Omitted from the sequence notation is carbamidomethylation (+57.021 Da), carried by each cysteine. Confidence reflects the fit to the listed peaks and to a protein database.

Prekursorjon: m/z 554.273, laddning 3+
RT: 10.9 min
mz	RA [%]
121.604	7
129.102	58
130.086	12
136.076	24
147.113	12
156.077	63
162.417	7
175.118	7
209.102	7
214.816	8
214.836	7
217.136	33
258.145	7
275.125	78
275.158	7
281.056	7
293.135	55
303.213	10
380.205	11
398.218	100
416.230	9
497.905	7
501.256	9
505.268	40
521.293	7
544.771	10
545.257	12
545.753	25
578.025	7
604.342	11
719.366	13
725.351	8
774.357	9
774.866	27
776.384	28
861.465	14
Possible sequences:
#1 IGHDKGNYGDVSDRK (99%)
Modifications: none; Monoisotopic mass: 1659.7965 Da; Matched intensity: 29%; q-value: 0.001; Precursor neutral mass: 1659.797 Da
Peak annotations: y1-H2O+ 129.102, y1-NH3+ 130.086, immonium Y 136.076, y1+ 147.113, y2+ 303.213, y4+ 505.268, y5+ 604.342, y6+ 719.366, y14++ 774.357, y7+ 776.384

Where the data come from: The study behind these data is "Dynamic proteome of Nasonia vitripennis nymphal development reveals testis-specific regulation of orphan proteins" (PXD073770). The sample originates from Nasonia vitripennis. The proteins had been digested by trypsin. Mass spectrometer used: Q Exactive HF.